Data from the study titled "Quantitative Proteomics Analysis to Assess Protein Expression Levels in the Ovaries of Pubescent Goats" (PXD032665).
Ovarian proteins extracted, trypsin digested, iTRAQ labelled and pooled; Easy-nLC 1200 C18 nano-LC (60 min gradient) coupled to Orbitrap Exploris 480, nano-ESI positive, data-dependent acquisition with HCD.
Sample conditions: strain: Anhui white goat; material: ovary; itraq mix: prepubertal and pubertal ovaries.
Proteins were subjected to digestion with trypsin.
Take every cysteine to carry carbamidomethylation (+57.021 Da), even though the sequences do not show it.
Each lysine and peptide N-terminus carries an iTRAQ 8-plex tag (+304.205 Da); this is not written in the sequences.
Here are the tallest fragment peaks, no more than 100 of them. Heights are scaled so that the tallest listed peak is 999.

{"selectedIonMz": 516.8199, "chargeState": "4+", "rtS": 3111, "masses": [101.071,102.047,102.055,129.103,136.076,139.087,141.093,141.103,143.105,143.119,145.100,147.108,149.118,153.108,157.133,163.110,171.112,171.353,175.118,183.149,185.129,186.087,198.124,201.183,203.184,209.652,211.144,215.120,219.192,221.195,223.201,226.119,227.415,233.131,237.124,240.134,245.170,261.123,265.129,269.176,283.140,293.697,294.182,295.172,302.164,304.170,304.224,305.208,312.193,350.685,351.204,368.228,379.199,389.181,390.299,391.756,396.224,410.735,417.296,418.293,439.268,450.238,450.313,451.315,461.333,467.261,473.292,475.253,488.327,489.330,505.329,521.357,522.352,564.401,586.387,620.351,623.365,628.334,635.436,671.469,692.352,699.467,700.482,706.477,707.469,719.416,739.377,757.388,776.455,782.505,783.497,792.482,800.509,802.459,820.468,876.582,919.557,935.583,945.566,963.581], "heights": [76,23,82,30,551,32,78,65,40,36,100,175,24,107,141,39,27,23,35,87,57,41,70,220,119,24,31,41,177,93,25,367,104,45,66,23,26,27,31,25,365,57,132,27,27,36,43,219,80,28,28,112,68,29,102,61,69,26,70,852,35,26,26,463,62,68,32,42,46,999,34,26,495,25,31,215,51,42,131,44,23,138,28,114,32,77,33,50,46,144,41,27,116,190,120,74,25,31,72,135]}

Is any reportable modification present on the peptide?
None to report.

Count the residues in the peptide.
A total of 14 residues.

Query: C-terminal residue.
Lysine, K.

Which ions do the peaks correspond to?
y1: 451.315
y2: 522.352
y3: 635.436
y4: 706.477
y6: 876.582
b1: 418.293
b2: 489.330
b3: 586.387
b4: 699.467
b5: 800.509
b6: 963.581
y2-NH3: 505.329
b5-H2O: 782.505
b6-H2O: 945.566
a1: 390.299
a2: 461.333
a4: 671.469
a6: 935.583
LA-CO internal: 157.133
GL internal: 171.112
PI-CO internal: 183.149
LA internal: 185.129
QG internal: 186.087
PQ-CO internal: 198.124
PI internal: 211.144
PQ internal: 226.119
YP internal: 261.123
PQG internal: 283.140
PIT-H2O internal: 294.182
PIT internal: 312.193
YPQ internal: 389.181
PQGL internal: 396.224
PQGLA internal: 467.261
PITY internal: 475.253
immonium Q: 101.071
immonium Y: 136.076
whole tag: 305.208

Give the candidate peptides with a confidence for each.
LAPITYPQGLALAK (near certain)